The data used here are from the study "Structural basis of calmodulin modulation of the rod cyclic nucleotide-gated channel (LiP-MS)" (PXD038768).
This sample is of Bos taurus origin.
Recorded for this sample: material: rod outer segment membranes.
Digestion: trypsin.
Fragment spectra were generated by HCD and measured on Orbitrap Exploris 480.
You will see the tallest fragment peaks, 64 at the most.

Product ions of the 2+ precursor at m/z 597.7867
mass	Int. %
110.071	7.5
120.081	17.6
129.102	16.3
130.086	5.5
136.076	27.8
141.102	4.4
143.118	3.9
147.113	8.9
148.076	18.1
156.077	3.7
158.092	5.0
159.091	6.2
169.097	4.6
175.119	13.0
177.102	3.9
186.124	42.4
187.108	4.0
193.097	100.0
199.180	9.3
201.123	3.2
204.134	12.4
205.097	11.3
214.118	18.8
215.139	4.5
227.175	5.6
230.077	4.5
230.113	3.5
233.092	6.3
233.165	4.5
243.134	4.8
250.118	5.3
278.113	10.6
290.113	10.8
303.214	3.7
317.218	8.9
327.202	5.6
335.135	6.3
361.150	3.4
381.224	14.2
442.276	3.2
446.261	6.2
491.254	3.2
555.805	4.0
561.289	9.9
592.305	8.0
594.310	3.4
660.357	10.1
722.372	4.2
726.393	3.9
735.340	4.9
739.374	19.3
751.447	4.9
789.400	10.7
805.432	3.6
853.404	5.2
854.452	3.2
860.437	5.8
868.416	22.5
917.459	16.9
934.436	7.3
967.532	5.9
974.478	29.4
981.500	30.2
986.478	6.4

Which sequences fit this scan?
[+57.0215]-YGGAEVDELGK [85%] or something unlisted [15%]

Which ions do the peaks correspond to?
147.113 y1
204.134 y2
317.218 y3
446.261 y4
561.289 y5
660.357 y6
789.400 y7
860.437 y8
917.459 y9
974.478 y10
278.113 b2
335.135 b3
129.102 y1-H2O
130.086 y1-NH3
186.124 y2-H2O
187.108 y2-NH3
193.097 a1
250.118 a2
215.139 int(EL-CO)
243.134 int(EL)
136.076 immonium Y